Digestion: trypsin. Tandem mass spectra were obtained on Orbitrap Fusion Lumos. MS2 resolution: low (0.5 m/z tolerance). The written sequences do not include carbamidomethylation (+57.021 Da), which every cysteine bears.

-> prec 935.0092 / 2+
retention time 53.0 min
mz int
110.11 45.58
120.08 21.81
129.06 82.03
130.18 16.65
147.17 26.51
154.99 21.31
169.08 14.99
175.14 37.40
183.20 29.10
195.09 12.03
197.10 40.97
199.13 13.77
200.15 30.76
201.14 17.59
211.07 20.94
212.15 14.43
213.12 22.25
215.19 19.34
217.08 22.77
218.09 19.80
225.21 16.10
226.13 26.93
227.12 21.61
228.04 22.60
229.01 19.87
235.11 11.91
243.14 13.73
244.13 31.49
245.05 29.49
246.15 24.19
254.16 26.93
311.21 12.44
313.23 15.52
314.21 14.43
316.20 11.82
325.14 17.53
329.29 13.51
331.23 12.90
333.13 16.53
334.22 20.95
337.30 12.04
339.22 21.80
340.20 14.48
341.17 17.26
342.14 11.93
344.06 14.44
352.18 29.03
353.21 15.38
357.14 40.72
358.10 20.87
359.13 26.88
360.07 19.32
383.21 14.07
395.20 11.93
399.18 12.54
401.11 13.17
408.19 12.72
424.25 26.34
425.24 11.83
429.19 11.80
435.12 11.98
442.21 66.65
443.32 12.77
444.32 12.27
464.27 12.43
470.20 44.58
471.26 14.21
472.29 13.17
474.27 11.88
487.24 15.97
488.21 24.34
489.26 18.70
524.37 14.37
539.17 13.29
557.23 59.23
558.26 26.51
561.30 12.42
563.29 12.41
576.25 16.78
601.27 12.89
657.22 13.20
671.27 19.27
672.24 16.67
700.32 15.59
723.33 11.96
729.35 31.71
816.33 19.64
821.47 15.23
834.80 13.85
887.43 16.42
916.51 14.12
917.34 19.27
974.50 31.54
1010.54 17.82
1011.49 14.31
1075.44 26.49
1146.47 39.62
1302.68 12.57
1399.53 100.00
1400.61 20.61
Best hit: KVEIPGVATTASPSAEVGR 99%
PTMs: none; Chemical formula: C80H137N23O28; Calculated mass: 1868.0003 Da; Backbone bonds with an ion: 9 of 18; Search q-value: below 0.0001; Measured neutral mass: 1868.004 Da; Residues whose order the peaks leave open: K1-V2, G6-V7, T10-E16, V17-G18
Interpreted peaks: 175.14 = y1; 200.15 = a2; 211.07 = b2-NH3; 228.04 = b2; 331.23 = y3; 357.14 = b3; 442.21 = a4; 470.20 = b4; 471.26 = b4 M+1; 700.32 = y15++; 723.33 = b7; 821.47 = y17++; 974.50 = y10; 1075.44 = y11; 1146.47 = y12; 1302.68 = y14; 1399.53 = y15; 1400.61 = y15 M+1